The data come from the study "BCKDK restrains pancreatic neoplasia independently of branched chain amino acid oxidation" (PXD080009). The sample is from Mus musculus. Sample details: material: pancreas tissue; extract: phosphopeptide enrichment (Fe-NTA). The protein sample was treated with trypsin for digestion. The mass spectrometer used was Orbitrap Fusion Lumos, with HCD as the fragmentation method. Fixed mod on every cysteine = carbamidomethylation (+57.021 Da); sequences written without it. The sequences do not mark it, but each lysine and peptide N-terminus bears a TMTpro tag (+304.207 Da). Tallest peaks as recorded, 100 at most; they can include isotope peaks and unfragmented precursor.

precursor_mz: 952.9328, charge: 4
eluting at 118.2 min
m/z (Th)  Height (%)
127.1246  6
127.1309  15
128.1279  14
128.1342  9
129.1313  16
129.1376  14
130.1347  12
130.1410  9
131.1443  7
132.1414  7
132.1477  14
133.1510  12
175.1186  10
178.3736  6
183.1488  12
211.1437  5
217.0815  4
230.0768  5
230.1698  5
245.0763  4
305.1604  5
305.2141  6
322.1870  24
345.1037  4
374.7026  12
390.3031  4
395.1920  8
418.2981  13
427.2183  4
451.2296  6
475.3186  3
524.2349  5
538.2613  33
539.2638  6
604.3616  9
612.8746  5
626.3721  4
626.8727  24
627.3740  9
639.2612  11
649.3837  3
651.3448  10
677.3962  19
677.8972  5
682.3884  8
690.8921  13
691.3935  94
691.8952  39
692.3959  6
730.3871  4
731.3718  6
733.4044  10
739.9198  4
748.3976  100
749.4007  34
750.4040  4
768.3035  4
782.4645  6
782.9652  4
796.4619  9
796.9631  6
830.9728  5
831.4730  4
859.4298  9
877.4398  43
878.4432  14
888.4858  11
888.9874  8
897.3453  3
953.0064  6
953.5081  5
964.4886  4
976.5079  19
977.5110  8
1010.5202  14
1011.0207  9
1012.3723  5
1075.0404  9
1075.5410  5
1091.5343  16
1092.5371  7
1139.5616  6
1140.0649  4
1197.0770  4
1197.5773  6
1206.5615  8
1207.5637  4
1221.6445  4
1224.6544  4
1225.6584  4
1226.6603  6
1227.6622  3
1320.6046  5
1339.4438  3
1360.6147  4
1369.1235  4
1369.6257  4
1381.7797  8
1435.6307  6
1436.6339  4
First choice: LGEESKEPPS(ph)DEDEEDNDDIEPISEFR
How sure: 99%
Other candidates: nothing close
Mass error: -0.0 ppm
Explained intensity: 69%
Protein: Methylosome subunit pICln (Clns1a, Q61189)
Protein positions: 86-112
Species: Mus musculus
Precursor neutral mass: 3807.702 Da
Residues whose order the peaks leave open: S5-K6, P9-I20
Annotated peaks: 175.1186 y1, 322.1870 y2, 451.2296 y3, 538.2613 y4, 651.3448 y5, 748.3976 y6, 374.7026 y6²⁺, 877.4398 y7, 418.2981 b1, 475.3186 b2, 604.3616 b3, 733.4044 b4, 626.8727 b6²⁺, 1381.7797 b7, 691.3935 b7²⁺, 739.9198 b8²⁺, 305.1604 y2-NH3, 730.3871 y6-H2O, 731.3718 y6-NH3, 859.4298 y7-H2O, 682.3884 b7-H2O²⁺, 390.3031 a1, 183.1488 int(PI-CO), 211.1437 int(PI), 217.0815 int(ES), 230.0768 int(DN), 245.0763 int(DE), 345.1037 int(DND), 427.2183 int(EPIS), 649.3837 int(ESK), 305.2141 tag ion, 127.1246 tag reporter, 127.1309 tag reporter, 128.1279 tag reporter, 128.1342 tag reporter, 129.1313 tag reporter, 129.1376 tag reporter, 130.1347 tag reporter, 130.1410 tag reporter, 131.1443 tag reporter, 132.1414 tag reporter, 132.1477 tag reporter, 133.1510 tag reporter, 539.2638 y4+i, 627.3740 b6²⁺+i, 691.8952 b7²⁺+i, 692.3959 b7²⁺+2i, 749.4007 y6+i, 750.4040 y6+2i, 878.4432 y7+i